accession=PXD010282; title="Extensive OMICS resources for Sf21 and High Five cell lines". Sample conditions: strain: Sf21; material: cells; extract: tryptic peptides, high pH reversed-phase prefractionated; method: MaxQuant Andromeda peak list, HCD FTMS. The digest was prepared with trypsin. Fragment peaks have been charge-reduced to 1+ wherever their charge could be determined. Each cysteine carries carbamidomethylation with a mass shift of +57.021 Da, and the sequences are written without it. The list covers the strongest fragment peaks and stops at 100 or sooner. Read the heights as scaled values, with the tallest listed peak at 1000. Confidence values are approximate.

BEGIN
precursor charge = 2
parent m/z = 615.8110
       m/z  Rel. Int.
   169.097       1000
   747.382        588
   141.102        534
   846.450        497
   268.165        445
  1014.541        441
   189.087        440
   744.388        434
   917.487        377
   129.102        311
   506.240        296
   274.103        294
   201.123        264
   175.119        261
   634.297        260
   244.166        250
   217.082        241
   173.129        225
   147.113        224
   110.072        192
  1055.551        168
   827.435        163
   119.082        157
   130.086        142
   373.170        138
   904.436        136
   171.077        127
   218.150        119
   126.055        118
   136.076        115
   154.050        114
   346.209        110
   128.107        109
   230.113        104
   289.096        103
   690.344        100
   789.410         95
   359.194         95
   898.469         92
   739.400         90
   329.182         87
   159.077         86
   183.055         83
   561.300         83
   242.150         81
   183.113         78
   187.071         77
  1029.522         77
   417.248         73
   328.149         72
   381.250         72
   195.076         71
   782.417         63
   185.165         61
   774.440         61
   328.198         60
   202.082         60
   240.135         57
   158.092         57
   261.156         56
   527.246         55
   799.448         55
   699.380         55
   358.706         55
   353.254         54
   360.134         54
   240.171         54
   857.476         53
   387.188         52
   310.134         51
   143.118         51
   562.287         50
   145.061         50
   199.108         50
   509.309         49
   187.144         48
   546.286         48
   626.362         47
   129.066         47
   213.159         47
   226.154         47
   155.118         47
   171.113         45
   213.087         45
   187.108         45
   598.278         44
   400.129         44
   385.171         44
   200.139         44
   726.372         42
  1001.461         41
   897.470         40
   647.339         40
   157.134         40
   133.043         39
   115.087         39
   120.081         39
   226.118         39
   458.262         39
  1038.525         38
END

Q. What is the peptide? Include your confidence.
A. SEPAVLQCQAK
Certainty: confident
Other candidates: none close

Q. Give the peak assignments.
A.
ion	m/z
y1-18	129.102
y1-17	130.086
Imm-C(cam)	133.043
y1	147.113
a2	189.087
y2-18	200.139
y2-17	201.123
b2	217.082
y2	218.150
internal PAV	268.165
y3-18	328.198
y3-17	329.182
y3	346.209
internal CQA	360.134
internal PAVL	381.250
b4	385.171
y4	506.240
internal PAVLQ	509.309
y5	634.297
y6	747.382
y7	846.450
y8	917.487
y9	1014.541